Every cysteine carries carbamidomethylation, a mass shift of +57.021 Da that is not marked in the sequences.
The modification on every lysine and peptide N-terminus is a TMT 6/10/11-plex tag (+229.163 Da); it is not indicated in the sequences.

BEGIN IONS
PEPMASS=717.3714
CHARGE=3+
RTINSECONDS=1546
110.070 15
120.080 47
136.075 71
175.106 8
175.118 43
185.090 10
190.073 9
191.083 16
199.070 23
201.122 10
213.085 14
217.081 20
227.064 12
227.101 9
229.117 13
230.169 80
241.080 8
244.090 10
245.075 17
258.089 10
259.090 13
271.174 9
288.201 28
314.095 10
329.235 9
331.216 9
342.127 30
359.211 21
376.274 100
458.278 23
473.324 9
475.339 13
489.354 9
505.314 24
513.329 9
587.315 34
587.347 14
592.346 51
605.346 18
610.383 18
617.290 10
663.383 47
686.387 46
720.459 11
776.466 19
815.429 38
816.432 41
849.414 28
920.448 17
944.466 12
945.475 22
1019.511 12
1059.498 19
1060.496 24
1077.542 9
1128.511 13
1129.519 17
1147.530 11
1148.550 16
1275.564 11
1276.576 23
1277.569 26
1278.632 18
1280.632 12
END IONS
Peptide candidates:
  VEEVEEDSEVLASEK (99%)
Formula: C86[13C]8H154N18[15N]2O36; Order not fixed by the main ion series: S8-E9
Marked peaks: y(1) (376.274), intact tag (230.169), y(3) (592.346), y(4) (663.383), b(4) (686.387), b(5) (815.429), b(3) (587.315), b(7) isotope (1060.496), y(2) (505.314), b(2) (458.278), y(5) (776.466), b(7) (1059.498), b(8)-H2O isotope (1129.519), b(8)-H2O (1128.511), b(6) (944.466), b(9) (1275.564), b(1) (329.235)

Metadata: Digestion of the proteins employed trypsin. Ions fragmented via HCD.